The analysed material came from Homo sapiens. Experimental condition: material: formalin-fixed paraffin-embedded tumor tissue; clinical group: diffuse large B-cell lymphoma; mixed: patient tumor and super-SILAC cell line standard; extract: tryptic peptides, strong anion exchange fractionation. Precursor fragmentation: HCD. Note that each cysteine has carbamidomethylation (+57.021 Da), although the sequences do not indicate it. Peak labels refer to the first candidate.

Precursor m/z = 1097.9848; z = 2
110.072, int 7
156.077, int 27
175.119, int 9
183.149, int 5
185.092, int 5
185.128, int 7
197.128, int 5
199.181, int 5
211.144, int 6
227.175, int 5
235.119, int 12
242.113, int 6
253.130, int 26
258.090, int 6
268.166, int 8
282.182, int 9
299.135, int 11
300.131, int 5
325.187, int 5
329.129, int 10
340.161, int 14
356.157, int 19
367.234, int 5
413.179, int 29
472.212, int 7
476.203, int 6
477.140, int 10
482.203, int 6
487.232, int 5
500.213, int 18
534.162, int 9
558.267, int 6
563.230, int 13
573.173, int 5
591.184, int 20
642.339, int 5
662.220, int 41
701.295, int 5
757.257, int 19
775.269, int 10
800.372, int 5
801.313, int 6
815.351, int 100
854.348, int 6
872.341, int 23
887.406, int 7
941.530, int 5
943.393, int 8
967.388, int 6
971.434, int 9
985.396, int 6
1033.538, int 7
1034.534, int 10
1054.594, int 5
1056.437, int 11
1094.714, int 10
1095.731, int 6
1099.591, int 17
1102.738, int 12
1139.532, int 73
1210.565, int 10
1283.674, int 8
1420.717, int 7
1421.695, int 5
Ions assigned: 156.077 y1; 253.130 y2; 340.161 y3; 487.232 y4; 558.267 y5; 815.351 y7; 971.434 y9; 1139.532 y11; 1210.565 y12; 1420.717 y14; 185.092 b2; 242.113 b3; 299.135 b4; 356.157 b5; 413.179 b6; 500.213 b7; 775.269 b9; 985.396 b11; 1056.437 b12; 235.119 y2-H2O; 482.203 b7-H2O; 757.257 b9-H2O; 967.388 b11-H2O; 472.212 a7; 183.149 int(PL-CO); 185.128 int(LA); 197.128 int(VP); 211.144 int(PL); 258.090 int(PC); 282.182 int(PLA); 325.187 int(PAGV); 329.129 int(PCA); 563.230 int(PCAFS); 110.072 imm. H
Top candidate: [Acetyl]-AAGGGGSCDPLAPAGVPCAFSPH
Conf.: 99%
Calculated mass: 2193.9572 Da
Bonds covered: 16 of 22
From protein: WD repeat-containing protein 43 (WDR43, Q15061)
Residues: 2-24
Measured neutral mass: 2193.955 Da
Stretches of unproven order: A1-A2, C8-D9, P10-L11, P13-A14, G15-V16, P17-C18